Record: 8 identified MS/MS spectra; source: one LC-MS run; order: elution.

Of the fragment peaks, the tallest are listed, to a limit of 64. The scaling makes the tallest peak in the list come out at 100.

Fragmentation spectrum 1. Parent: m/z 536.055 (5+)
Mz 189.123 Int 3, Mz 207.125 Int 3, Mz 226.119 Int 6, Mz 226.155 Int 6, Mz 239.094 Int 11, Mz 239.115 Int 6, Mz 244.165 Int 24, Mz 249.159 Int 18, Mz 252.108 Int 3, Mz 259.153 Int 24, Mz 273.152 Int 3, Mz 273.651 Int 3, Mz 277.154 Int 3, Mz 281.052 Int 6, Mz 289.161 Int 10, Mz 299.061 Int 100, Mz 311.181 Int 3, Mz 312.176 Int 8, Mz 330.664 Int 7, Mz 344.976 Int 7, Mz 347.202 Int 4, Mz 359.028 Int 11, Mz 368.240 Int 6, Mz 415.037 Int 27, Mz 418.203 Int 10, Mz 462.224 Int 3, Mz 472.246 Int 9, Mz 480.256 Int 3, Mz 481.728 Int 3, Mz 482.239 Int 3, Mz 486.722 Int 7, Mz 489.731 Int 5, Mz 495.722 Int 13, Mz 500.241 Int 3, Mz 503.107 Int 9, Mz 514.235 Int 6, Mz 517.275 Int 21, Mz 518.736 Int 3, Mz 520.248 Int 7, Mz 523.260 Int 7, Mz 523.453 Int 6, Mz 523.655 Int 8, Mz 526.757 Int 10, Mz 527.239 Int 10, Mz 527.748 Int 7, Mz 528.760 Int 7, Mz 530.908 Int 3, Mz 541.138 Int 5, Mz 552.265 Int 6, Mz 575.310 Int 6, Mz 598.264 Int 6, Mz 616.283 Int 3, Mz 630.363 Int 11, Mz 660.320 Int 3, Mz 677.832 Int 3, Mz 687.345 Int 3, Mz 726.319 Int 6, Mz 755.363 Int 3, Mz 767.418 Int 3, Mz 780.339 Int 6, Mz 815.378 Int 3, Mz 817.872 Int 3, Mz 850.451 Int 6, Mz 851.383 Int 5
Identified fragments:
ion	m/z
y4	517.275
y5	630.363
y6	767.418
b3	311.181
b5^2	273.152
b6	660.320
b6^2	330.664
b9^2	495.722
b10^2	552.265
b14^2	817.872
y4-NH3	500.241
y7-CH4SO	850.451
b9-H2O^2	486.722
Suggested sequence: GPRPHDSENIHEQHQM[+15.9949]HLNVER [0.90]

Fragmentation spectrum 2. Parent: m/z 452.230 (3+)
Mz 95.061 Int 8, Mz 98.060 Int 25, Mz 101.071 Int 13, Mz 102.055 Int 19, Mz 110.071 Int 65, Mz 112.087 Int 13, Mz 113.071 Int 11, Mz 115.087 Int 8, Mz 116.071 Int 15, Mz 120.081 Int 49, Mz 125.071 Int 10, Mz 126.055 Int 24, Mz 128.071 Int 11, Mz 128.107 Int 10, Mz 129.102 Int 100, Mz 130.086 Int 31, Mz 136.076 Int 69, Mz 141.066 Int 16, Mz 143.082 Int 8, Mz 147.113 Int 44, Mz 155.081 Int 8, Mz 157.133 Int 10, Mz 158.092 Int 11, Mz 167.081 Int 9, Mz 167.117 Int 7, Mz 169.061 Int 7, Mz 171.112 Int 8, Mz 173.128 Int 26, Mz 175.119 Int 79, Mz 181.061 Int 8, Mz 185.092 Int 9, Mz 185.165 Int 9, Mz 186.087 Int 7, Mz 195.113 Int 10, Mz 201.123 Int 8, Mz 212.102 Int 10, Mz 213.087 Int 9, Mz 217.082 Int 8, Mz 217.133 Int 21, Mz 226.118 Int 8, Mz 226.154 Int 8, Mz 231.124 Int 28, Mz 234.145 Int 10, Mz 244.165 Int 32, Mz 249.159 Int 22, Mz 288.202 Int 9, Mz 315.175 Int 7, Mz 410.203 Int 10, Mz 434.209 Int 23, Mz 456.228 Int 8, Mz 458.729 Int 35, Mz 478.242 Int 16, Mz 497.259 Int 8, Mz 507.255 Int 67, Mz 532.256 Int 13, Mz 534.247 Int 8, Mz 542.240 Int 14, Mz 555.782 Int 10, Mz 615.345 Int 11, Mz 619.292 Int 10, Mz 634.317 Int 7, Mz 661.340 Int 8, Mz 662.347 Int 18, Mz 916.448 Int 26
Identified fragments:
ion	m/z
y1	175.119
y4	497.259
y5	634.317
y7^2	410.203
y8	916.448
y8^2	458.729
y9^2	507.255
y10^2	555.782
y1-NH3	158.092
a2	217.133
immonium Q	101.071
immonium H	110.071
immonium R-NH3	112.087
immonium F	120.081
Suggested sequence: FPPPPNAHQGHR [0.99]

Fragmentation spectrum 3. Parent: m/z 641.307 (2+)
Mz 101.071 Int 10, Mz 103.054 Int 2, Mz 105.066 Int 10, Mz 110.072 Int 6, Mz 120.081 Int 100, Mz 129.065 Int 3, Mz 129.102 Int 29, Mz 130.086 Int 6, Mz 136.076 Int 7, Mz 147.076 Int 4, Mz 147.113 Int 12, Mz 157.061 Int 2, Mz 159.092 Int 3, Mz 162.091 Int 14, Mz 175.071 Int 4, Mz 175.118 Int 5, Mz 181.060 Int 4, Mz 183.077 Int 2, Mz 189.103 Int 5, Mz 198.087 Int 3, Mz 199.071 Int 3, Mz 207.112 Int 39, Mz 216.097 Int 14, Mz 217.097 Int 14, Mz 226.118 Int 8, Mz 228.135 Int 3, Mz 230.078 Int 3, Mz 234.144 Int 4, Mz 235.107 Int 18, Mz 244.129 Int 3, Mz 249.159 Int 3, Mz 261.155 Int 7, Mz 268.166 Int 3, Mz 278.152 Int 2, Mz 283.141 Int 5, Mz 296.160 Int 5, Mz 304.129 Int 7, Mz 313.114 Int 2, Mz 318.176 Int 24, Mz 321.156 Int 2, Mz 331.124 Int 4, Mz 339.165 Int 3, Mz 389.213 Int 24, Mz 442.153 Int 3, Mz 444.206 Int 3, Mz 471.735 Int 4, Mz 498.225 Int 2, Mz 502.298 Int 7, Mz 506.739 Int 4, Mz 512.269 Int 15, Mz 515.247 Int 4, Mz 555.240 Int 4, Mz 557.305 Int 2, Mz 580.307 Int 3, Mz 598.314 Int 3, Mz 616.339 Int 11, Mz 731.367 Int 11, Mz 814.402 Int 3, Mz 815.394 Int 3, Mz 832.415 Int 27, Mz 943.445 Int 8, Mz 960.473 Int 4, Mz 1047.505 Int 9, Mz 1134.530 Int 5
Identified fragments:
ion	m/z
y1	147.113
y2	261.155
y3	318.176
y4	389.213
y5	502.298
y6	616.339
y7	731.367
y8	832.415
y9	960.473
y10	1047.505
y11	1134.530
b2	235.107
y1-H2O	129.102
y1-NH3	130.086
y2-NH3	244.129
y8-H2O	814.402
y8-NH3	815.394
y9-NH3	943.445
y9-H2O^2	471.735
y10-H2O^2	515.247
b2-H2O	217.097
b3-H2O	304.129
a2	207.112
internal AG	129.065
internal SS-CO	147.076
internal SS-H2O	157.061
internal SS	175.071
internal SQ-H2O	198.087
internal SQ	216.097
internal NL	228.135
internal DN	230.078
internal TDN-H2O	313.114
internal TDN	331.124
internal TDNL	444.206
immonium Q	101.071
immonium F	120.081
Suggested sequence: FSSQTDNLAGNK [0.99]

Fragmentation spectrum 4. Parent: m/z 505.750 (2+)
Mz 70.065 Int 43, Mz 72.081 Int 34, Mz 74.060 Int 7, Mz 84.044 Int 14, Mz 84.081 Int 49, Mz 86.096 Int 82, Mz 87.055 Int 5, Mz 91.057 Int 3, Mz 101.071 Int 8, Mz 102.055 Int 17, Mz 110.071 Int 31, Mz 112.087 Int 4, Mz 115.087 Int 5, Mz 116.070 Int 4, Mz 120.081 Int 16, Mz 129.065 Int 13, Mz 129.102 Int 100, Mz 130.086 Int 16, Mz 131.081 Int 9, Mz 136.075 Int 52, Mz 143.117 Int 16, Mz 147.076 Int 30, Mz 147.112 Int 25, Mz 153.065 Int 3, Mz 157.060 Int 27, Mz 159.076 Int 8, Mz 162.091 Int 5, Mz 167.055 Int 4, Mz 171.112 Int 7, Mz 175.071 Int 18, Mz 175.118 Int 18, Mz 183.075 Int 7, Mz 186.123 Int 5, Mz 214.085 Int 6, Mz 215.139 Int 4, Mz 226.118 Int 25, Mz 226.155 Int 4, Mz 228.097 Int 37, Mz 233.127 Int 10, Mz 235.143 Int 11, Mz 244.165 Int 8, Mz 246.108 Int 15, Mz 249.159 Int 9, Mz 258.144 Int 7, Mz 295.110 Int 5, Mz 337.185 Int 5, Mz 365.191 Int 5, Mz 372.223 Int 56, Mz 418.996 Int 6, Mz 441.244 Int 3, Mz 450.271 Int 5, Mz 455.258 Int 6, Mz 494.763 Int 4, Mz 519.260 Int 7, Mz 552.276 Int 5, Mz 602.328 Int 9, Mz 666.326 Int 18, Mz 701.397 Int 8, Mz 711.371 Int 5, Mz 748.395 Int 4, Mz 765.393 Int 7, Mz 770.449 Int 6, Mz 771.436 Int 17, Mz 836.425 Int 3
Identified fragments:
ion	m/z
y1	147.112
y3	372.223
y4	519.260
y5	666.326
y6	765.393
y7	836.425
b2	175.071
b3	246.108
y1-H2O	129.102
y1-NH3	130.086
y2-NH3	258.144
y4-CH4SO	455.258
y5-CH4SO	602.328
y6-CH4SO	701.397
b2-H2O	157.060
b3-H2O	228.097
a2	147.076
immonium P	70.065
immonium V	72.081
immonium Q-NH3	84.044
immonium K-NH3	84.081
immonium Q	101.071
immonium F	120.081
Suggested sequence: SSAVFM[+15.9949]PQK [0.99]

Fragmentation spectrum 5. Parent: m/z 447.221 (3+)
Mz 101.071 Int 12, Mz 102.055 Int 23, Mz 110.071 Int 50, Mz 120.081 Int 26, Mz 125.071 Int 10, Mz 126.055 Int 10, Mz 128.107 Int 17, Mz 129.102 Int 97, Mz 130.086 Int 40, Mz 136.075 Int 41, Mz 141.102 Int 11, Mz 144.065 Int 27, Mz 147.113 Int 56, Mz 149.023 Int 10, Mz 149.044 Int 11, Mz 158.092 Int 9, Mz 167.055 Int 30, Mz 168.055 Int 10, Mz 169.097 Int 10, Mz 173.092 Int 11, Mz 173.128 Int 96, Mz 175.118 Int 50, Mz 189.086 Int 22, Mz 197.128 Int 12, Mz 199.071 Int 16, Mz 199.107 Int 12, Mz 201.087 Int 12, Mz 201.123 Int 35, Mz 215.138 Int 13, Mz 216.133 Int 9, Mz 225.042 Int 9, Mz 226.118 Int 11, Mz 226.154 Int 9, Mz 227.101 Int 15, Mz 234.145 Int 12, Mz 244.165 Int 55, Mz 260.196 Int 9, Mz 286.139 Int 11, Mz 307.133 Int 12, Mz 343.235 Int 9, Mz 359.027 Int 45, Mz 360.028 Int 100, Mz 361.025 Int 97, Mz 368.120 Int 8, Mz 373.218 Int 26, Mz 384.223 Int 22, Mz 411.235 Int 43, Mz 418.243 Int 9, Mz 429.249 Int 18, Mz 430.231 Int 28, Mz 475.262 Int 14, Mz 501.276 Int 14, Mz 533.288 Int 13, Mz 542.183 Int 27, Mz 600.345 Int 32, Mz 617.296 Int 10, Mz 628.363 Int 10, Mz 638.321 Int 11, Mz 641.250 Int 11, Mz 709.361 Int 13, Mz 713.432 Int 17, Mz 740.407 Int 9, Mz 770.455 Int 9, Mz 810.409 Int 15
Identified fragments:
ion	m/z
y1	175.118
y3	418.243
y4	475.262
y5	638.321
y6	709.361
y7	810.409
y1-NH3	158.092
b2-H2O	199.071
a2	189.086
immonium E	102.055
immonium Y	136.075
Suggested sequence: DTAEITAYGKDR [0.90]

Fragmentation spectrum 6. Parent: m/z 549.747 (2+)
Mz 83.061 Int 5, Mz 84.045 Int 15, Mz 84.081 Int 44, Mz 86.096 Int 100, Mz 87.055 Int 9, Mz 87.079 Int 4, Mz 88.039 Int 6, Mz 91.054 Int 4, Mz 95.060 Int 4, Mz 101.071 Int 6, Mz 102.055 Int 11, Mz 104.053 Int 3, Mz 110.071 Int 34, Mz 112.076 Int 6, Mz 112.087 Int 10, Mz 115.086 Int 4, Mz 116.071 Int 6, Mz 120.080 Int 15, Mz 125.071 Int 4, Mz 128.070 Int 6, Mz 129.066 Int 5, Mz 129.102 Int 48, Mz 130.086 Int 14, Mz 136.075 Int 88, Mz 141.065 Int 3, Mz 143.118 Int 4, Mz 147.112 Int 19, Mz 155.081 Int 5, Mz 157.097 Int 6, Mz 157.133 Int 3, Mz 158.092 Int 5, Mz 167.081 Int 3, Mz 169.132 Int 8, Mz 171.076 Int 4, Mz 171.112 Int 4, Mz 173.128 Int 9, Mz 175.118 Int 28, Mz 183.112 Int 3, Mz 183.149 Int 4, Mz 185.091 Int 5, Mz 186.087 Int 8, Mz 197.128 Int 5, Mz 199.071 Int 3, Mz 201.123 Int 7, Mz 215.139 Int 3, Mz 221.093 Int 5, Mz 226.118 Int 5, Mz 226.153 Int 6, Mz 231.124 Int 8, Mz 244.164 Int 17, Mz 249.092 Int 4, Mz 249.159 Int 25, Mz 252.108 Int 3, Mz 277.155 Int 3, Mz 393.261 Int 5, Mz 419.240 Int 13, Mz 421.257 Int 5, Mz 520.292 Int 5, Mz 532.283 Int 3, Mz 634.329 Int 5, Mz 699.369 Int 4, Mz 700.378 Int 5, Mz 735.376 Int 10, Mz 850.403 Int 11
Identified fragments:
ion	m/z
y1	175.118
y3	419.240
y5	634.329
y6	735.376
y7	850.403
b2	249.092
y1-NH3	158.092
b2-CH4SO	185.091
a2	221.093
immonium N	87.055
immonium D	88.039
immonium M	104.053
immonium R-NH3	112.087
immonium F	120.080
Suggested sequence: M[+15.9949]TDTNTPFR [0.90]

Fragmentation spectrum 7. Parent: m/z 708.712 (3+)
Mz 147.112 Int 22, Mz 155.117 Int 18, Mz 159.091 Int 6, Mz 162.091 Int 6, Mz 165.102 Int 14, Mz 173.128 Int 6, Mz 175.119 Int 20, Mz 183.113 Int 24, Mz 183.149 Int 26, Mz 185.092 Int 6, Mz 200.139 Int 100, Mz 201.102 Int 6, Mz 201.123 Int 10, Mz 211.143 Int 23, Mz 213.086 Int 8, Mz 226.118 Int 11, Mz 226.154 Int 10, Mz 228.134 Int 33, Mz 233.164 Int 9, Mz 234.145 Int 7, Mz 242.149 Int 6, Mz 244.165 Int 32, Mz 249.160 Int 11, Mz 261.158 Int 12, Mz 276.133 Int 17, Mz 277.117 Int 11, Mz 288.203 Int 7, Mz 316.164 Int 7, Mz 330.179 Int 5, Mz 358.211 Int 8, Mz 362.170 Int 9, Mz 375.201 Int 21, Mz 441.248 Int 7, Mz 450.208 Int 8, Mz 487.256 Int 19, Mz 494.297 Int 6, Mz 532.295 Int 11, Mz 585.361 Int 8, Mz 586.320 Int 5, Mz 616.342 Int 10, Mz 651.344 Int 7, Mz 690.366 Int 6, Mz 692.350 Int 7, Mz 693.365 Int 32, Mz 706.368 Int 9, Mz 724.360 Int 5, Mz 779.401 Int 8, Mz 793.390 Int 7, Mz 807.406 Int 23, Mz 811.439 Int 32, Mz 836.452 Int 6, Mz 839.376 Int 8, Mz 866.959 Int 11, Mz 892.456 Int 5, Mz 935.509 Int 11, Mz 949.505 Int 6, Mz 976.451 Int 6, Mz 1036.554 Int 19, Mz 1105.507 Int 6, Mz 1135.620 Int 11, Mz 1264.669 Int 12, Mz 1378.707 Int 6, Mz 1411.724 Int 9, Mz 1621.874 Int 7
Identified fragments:
ion	m/z
y1	147.112
y2	244.165
y6	693.365
y7	807.406
y8	935.509
y9	1036.554
y10	1135.620
y11	1264.669
y12	1411.724
y12^2	706.368
y14	1621.874
y14^2	811.439
b2	228.134
b3	375.201
y2-H2O	226.154
y4-NH3^2	226.118
y15-NH3^2	866.959
a2	200.139
internal VT-CO	173.128
internal VT-H2O	183.113
internal PL-CO	183.149
internal VT	201.123
internal PL	211.143
internal LF-CO	233.164
internal LF	261.158
internal FQ	276.133
internal FE	277.117
internal PLF	358.211
internal PQSH	450.208
internal PLFE	487.256
internal PLFEV	586.320
Suggested sequence: NLFQPLFEVTKNPQSHPK [0.99]

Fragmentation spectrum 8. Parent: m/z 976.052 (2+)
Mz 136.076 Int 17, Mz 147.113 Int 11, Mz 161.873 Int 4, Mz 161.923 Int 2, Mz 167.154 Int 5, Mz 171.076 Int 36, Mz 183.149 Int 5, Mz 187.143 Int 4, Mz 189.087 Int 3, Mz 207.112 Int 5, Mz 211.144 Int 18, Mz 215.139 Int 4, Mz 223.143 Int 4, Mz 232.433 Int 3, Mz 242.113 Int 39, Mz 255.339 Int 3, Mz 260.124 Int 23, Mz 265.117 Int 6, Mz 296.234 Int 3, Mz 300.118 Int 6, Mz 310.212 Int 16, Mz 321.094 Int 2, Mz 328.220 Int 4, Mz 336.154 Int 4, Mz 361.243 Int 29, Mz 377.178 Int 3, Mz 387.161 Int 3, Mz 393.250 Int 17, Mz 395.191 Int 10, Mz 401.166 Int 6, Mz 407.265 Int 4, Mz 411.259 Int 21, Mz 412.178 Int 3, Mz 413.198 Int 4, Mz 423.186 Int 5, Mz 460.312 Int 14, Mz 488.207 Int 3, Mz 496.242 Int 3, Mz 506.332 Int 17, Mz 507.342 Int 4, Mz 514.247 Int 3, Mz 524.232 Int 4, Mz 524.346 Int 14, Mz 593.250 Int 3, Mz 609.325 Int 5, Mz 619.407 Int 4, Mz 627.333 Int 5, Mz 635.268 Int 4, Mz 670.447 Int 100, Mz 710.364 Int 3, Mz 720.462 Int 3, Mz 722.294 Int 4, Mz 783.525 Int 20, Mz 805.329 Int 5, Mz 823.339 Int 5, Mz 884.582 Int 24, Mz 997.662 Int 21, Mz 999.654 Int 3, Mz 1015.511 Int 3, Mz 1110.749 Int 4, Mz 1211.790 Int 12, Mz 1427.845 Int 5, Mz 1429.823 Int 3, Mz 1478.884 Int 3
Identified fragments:
ion	m/z
y1	147.113
y3	361.243
y4	460.312
y6	670.447
y7	783.525
y8	884.582
y9	997.662
y10	1110.749
y11	1211.790
y13	1427.845
b2	189.087
b3	260.124
b4	423.186
b5	524.232
b2-H2O	171.076
b3-H2O	242.113
b6-H2O	593.250
b7-H2O	722.294
b8-H2O	823.339
a4	395.191
a5	496.242
internal IP-CO	183.149
internal TI-CO	187.143
internal IP	211.144
internal TI	215.139
internal YT	265.117
internal PLV	310.212
internal TIL	328.220
internal TAY	336.154
internal PLVT	411.259
internal PLVTL	524.346
immonium Y	136.076
Suggested sequence: STAYTSETILTIPLVTLK [0.99]

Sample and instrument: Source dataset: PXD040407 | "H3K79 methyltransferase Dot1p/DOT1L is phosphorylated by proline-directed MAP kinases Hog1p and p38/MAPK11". Origin (species): Saccharomyces cerevisiae. The study maps sites on the H3K79 methyltransferase Dot1p that are phosphorylated by the MAP kinase Hog1p, using in vitro kinase assays with dead-kinase controls (Hog1p-K52R, Hog1p-D144A) to rule out co-purified kinases. This entry holds one run: Dot1p purified from a yeast hog1 slt2 double-knockout strain. Sample conditions: material: purified Dot1p protein (gel band). The protease here was trypsin. Spectrometer: Q Exactive HF.